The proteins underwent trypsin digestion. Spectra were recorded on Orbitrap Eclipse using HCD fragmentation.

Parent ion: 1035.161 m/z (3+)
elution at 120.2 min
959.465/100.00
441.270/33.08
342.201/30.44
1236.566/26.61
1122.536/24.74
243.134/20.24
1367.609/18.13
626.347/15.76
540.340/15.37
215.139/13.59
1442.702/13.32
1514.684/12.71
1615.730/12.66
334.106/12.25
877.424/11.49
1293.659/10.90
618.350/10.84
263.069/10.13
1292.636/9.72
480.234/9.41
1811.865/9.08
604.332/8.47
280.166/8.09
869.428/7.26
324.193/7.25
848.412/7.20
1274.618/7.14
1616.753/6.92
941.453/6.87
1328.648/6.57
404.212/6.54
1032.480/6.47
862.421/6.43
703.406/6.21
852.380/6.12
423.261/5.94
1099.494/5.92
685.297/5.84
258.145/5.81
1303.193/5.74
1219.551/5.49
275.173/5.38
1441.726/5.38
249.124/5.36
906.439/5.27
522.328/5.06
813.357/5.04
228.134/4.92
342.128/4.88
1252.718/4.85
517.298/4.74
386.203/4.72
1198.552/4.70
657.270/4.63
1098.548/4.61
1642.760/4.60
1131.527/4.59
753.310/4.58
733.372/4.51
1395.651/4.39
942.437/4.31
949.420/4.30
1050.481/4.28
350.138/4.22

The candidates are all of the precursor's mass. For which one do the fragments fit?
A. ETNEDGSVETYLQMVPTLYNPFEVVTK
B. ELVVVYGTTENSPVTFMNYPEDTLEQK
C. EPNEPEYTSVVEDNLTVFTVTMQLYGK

B, that is, ELVVVYGTTENSPVTFMNYPEDTLEQK.

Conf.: secure
Identified fragments: 215.139 (a2), 243.134 (b2), 249.124 (internal TF), 258.145 (y2-NH3), 275.173 (y2), 324.193 (b3-H2O), 342.128 (internal PED), 342.201 (b3), 386.203 (y3-H2O), 404.212 (y3), 423.261 (b4-H2O), 441.270 (b4), 480.234 (y8++), 517.298 (y4), 522.328 (b5-H2O), 540.340 (b5), 618.350 (y5), 703.406 (b6), 733.372 (y6), 862.421 (y7), 906.439 (y15++), 941.453 (y8-H2O), 942.437 (y8-NH3), 959.465 (y8), 1122.536 (y9), 1219.551 (y10-NH3), 1236.566 (y10), 1274.618 (b12-H2O), 1292.636 (b12), 1367.609 (y11), 1514.684 (y12), 1615.730 (y13), 1811.865 (y15)